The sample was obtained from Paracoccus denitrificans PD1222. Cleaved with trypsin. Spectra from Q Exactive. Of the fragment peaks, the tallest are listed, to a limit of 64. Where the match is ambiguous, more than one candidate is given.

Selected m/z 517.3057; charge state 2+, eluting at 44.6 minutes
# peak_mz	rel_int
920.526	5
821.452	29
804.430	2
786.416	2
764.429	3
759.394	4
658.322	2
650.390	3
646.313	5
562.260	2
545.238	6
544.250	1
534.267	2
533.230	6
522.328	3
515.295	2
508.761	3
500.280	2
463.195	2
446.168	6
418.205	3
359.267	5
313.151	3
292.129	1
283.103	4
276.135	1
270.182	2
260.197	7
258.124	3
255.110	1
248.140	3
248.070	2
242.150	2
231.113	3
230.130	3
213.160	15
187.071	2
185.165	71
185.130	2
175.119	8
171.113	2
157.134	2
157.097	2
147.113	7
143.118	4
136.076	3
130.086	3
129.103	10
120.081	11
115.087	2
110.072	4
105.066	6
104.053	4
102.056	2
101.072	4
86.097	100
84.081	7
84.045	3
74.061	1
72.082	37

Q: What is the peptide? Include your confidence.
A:
* LVGNGAYVLK - 0.99

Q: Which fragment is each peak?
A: imm L/I 86.097, a2 185.165, imm V 72.082, y8 821.452, b2 213.160, y1-H2O 129.103, y1 147.113, imm K-NH3 84.081, y2 260.197, y9 920.526, y3 359.267, imm Y 136.076, y6 650.390, y1-NH3 130.086, y7 764.429, y4 522.328, y8-NH3 804.430, int(VG) 157.097, b3 270.182, b7-NH3 658.322, int(GAY) 292.129